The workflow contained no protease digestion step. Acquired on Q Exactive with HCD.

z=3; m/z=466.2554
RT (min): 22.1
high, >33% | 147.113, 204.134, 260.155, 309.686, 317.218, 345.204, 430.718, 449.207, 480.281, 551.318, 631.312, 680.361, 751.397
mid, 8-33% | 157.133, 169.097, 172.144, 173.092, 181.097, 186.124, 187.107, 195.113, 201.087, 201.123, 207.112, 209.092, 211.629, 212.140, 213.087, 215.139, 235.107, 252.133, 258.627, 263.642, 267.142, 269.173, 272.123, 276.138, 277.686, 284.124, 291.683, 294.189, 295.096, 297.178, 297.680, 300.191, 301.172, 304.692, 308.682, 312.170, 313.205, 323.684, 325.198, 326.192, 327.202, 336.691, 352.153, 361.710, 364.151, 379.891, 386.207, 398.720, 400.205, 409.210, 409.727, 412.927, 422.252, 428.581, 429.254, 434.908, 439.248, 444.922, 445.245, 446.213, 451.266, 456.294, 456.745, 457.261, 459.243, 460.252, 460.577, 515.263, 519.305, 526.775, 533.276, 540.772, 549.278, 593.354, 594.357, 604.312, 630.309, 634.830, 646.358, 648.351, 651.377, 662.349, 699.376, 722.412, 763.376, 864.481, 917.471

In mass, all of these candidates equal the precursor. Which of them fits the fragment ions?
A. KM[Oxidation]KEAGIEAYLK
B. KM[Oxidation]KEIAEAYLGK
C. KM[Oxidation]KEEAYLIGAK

It is B, KM[Oxidation]KEIAEAYLGK. Matched b and y ions per candidate: 8 for A, 17 for B and 6 for C.

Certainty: confident
Matched peaks: 204.134 -> y2, 680.361 -> y6, 551.318 -> y5, 317.218 -> y3, 751.397 -> y7, 480.281 -> y4, 147.113 -> y1, 186.124 -> y2-H2O, 444.922 -> precursor-CH4SO^3+, 460.577 -> precursor-NH3^3+, 300.191 -> y3-NH3, 662.349 -> y6-H2O, 323.684 -> b5^2+, 272.123 -> AEA internal, 212.140 -> b2-CH4SO, 634.830 -> y11^2+, 533.276 -> b4, 364.151 -> EAY internal, 187.107 -> y2-NH3, 540.772 -> b9^2+, 276.138 -> b2, 515.263 -> b4-H2O, 460.252 -> precursor-H2O^3+, 864.481 -> y8, 646.358 -> b5, 267.142 -> b4^2+, 459.243 -> b8^2+, 258.627 -> b4-NH3^2+, 917.471 -> b8